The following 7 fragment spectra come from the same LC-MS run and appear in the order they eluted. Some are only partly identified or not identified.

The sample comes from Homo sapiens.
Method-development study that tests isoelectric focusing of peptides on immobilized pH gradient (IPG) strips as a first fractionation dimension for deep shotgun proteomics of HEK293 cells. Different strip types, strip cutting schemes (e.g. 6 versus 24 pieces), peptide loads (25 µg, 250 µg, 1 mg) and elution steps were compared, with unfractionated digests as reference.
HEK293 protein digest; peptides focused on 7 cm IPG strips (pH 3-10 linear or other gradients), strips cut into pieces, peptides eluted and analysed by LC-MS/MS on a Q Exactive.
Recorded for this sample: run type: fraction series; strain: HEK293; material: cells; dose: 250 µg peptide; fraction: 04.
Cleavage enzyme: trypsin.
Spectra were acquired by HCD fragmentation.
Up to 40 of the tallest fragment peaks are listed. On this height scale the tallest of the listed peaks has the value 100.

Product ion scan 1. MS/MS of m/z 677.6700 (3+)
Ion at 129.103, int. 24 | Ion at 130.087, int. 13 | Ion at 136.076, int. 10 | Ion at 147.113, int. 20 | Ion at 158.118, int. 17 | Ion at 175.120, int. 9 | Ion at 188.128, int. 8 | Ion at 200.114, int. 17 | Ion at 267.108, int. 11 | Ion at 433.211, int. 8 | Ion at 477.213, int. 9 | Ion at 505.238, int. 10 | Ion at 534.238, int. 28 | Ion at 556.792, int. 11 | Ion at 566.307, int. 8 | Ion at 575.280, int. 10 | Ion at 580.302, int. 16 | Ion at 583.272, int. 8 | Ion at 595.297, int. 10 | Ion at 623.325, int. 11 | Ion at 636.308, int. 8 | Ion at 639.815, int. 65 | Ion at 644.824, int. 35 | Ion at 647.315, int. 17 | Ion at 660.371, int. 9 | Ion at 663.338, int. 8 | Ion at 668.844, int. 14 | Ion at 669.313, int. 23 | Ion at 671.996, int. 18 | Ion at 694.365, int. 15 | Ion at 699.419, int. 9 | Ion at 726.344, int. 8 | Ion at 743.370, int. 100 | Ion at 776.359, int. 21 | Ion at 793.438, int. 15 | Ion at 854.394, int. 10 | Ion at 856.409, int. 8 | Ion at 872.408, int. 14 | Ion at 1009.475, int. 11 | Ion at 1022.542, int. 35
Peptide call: (+43.01)-RPPNSVVTQHEPAGQNEK - near certain
From protein: Cytoskeleton-associated protein 2 (CKAP2, Q8WWK9) | Observed mass: 2029.988 Da | Residues whose order the peaks leave open: P2-S5, T8-Q9, P12-A13, G14-E17
Fragment ions: y7 743.370; b9 1022.542; b11++ 644.824; y1-H2O 129.103; y1 147.113; prec-NH3+++ 671.996; b1 200.114; b10++ 580.302; b6 694.365; b7 793.438; y8 872.408; y1-NH3 130.087; y9 1009.475; int(HE) 267.108; b5 595.297; y9++ 505.238; y8-H2O 854.394; y5 575.280; y7-NH3 726.344; b11-NH3++ 636.308

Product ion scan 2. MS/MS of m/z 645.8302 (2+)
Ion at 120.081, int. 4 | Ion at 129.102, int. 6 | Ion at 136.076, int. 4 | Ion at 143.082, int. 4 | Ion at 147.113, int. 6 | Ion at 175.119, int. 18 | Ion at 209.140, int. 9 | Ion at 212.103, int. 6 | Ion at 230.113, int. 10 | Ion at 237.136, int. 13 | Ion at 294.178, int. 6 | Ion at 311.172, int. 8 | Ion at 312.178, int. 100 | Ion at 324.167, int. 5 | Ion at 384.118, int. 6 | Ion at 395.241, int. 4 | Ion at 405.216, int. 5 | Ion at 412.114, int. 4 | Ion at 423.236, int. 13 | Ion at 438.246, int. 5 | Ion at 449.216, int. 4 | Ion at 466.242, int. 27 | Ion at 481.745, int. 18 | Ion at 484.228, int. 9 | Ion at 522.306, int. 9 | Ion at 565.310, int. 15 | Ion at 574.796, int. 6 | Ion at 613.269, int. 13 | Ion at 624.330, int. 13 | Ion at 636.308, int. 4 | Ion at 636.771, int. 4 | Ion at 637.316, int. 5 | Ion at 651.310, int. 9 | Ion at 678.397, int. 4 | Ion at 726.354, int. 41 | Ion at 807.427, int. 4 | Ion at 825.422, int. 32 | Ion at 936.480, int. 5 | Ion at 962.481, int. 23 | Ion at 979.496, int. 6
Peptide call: (+43.01)-VSVHVIEGDHR - near certain
From protein: Fatty acid synthase (FASN, P49327) | Observed mass: 1289.646 Da | Residues whose order the peaks leave open: G8-D9
Fragment ions: y2 312.178; y6 726.354; y7 825.422; b4 466.242; y8 962.481; y1 175.119; y8++ 481.745; b5 565.310; int(VH) 237.136; y5 613.269; int(SVHV) 423.236; b2 230.113; y4 484.228; int(VH-CO) 209.140; b3-H2O 311.172; b2-H2O 212.103; y10++ 574.796; a4 438.246; int(SVH) 324.167; prec-NH3++ 637.316; b1 143.082; b6 678.397

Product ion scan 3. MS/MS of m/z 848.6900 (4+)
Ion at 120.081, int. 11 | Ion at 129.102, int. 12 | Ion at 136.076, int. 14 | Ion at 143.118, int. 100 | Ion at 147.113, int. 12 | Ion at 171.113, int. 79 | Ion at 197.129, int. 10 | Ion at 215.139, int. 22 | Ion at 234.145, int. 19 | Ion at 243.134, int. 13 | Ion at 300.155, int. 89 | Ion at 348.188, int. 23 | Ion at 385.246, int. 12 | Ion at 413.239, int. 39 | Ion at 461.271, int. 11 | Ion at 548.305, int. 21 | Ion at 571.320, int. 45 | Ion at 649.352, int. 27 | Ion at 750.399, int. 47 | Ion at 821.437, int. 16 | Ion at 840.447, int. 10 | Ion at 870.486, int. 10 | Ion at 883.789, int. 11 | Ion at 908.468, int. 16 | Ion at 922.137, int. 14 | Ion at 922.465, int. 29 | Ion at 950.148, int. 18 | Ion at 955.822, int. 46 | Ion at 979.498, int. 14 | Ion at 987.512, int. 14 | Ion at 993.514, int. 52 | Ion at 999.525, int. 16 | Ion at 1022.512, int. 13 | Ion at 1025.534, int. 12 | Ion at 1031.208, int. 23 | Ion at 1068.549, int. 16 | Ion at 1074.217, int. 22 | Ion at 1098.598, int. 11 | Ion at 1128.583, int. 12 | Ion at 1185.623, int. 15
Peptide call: GIEILTDMSRPVELSDRETLLNSATTSLNSK selected as M+1 - very likely
From protein: T-complex protein 1 subunit delta (CCT4, P50991) | Observed mass: 3390.731 Da (M+1 peak) | Residues whose order the peaks leave open: G1-I2, M8-L20
Fragment ions: a2 143.118; b3 300.155; b2 171.113; y27+++ 993.514; y7 750.399; y26+++ 955.822; b4 413.239; y25+++ isotope 922.465; y6 649.352; y28+++ 1031.208; y3 348.188; int(LT) 215.139; y29+++ 1074.217; y5 548.305; y2 234.145; y8 821.437; y9 908.468; y25+++ 922.137; int(IE) 243.134; y10 1022.512; b20++ 1128.583; a4 385.246; y1 147.113; y1-H2O 129.102; y24+++ 883.789; y4 461.271; int(PV) 197.129

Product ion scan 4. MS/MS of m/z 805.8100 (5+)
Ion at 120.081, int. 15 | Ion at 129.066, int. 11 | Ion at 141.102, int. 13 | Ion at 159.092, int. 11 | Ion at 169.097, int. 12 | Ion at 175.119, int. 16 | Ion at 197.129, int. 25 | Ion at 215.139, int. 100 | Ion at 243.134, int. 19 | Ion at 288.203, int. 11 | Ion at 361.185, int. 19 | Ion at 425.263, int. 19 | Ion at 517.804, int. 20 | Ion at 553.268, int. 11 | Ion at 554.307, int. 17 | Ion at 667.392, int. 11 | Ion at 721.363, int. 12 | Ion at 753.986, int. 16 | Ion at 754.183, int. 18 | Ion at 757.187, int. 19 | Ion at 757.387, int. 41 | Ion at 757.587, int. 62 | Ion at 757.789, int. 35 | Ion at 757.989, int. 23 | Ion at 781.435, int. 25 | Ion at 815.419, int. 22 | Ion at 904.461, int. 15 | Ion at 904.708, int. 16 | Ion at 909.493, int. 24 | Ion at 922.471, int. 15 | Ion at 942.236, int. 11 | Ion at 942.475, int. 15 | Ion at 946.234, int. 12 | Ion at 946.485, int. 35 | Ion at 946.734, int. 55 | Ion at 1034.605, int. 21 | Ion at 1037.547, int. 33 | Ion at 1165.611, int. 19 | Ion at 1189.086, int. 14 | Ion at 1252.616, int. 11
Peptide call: EIPASQLSHVSESVNNSIFHQIAEQLQQQNLEHLR selected as M+1 - toss-up; alternatively EIPASQLSHVSESVNN(+0.98)SIFHQIAEQLQQQNLEHLR - long shot; alternatively EIPASQLSHVSESVN(+0.98)NSIFHQIAEQLQQQNLEHLR - long shot; alternatively EIPASQ(+0.98)LSHVSESVNNSIFHQIAEQLQQQNLEHLR - long shot
Observed mass: 4024.014 Da (M+1 peak)
Fragment ions, taking the likeliest candidate: a2 215.139; y33^5 2nd isotope 757.587; y33^5 isotope 757.387; y33^5 3rd isotope 757.789; y8 1037.547; y6 781.435; y7 909.493; b2 243.134; y3 425.263; y9 1165.611; y33^5 757.187; y4 554.307; y1 175.119; imm. F 120.081; y5 667.392; y2 288.203

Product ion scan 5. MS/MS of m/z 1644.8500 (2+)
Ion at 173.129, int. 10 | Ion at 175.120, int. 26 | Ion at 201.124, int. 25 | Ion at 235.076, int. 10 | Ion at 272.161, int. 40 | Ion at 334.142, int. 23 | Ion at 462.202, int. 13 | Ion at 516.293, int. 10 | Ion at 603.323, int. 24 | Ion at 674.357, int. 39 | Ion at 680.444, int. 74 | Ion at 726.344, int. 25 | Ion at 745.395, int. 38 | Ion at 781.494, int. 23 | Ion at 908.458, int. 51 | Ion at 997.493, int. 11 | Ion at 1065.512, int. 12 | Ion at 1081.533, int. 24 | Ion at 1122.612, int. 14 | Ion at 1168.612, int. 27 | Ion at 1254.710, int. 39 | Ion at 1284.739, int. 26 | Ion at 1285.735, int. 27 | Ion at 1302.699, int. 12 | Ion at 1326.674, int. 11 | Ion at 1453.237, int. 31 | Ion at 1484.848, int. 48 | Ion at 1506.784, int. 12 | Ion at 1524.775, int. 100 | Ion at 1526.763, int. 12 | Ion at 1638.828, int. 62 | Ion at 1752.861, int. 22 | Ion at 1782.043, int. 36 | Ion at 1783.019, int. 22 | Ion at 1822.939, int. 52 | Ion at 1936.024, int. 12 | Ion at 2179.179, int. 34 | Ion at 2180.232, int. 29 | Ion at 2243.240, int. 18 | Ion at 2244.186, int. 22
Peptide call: TVAIPSGENQINQIALNPTGTFLYAASGNAVR selected as M+1 - toss-up; alternatively TVAIPSGENQIN(+0.98)QIALNPTGTFLYAASGNAVR - long shot; alternatively TVAIPSGENQINQ(+0.98)IALNPTGTFLYAASGNAVR - long shot
From protein: Kinesin-like protein KIF21A (KIF21A, Q7Z4S6) | Observed mass: 3287.685 Da (M+1 peak)
Fragment ions, taking the likeliest candidate: y15 1524.775; y16 1638.828; y18 1822.939; y9 908.458; b3 272.161; y7 674.357; y8 745.395; y11 1168.612; y1 175.120; b2 201.124; y6 603.323; y19 1936.024; y15-H2O 1506.784; y13 1326.674; b10 997.493; y5 516.293; a2 173.129

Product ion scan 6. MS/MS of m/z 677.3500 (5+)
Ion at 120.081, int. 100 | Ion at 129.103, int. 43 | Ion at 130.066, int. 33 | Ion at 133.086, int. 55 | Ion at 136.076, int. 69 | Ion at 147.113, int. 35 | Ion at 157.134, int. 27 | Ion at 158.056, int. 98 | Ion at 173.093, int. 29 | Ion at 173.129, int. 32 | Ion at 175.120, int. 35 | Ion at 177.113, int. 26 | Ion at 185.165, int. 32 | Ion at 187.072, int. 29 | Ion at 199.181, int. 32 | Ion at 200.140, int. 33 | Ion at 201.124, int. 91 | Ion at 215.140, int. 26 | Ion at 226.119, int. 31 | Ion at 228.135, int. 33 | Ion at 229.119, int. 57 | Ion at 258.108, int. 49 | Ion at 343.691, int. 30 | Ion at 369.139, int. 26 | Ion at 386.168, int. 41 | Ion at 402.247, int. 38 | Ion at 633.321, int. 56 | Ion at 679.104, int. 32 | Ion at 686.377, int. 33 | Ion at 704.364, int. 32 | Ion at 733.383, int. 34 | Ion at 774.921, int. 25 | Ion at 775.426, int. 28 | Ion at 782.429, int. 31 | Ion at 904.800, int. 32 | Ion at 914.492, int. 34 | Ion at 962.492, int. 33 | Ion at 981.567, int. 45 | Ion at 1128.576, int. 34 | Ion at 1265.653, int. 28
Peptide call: (+43.01)-NIDLATPLHHTWTYQALVHDVLDFHLNR - very likely
From protein: Sec1 family domain-containing protein 1 (SCFD1, Q8WVM8) | Observed mass: 3381.714 Da | Residues whose order the peaks leave open: I2-D3, L4-T6, P7-Q15, A16-V18, D20-V21, L22-D23, F24-H25, L26-N27
Fragment ions: imm. F 120.081; b1 158.056; int(ID-CO) 201.124; imm. Y 136.076; int(ID) 229.119; y10++ 633.321; b3 386.168; y3 402.247; y1 175.120; y7 914.492; y9 1128.576; y16-NH3++ 962.492; y5 686.377; int(LN-CO) 200.140; int(LN) 228.135; y22+++ 904.800; y5++ 343.691; int(AT) 173.093; y10 1265.653; y13++ isotope 775.426; b3-NH3 369.139; y13++ 774.921

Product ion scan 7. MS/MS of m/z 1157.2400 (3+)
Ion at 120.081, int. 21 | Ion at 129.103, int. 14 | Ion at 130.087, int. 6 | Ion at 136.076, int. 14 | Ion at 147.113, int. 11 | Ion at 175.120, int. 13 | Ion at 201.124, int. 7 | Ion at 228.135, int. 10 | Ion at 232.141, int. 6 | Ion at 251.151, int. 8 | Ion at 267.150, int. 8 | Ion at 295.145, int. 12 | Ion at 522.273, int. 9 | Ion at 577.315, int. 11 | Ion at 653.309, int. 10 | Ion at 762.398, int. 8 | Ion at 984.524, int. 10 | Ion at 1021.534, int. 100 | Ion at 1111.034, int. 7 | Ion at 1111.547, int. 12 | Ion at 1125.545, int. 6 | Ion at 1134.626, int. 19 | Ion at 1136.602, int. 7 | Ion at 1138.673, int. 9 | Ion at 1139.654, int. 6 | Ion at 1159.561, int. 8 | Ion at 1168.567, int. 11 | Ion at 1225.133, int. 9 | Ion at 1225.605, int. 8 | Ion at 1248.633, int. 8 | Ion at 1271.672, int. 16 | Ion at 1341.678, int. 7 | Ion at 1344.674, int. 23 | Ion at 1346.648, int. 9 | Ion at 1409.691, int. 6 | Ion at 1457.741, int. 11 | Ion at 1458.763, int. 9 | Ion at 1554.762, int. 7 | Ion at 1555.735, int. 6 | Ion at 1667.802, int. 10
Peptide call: FFLNMKPEIQPSDTSYLWHIPLSYVTEGR selected as M+1 - very likely
From protein: Leucyl-cystinyl aminopeptidase (LNPEP, Q9UIQ6) | Observed mass: 3468.698 Da (M+1 peak) | Residues whose order the peaks leave open: L3-N4, P7-Q10, P11-L17, P21-T26
Fragment ions: y9 1021.534; y23++ 1344.674; imm. F 120.081; y10 1134.626; y11 1271.672; imm. Y 136.076; y1 175.120; b2 295.145; y12 1457.741; b5 653.309; int(LN) 228.135; b4 522.273; b10 1248.633; b19-NH3++ 1159.561; a2 267.150; int(HI) 251.151; int(LS) 201.124; y19++ 1111.034; b26++ 1554.762; y2 232.141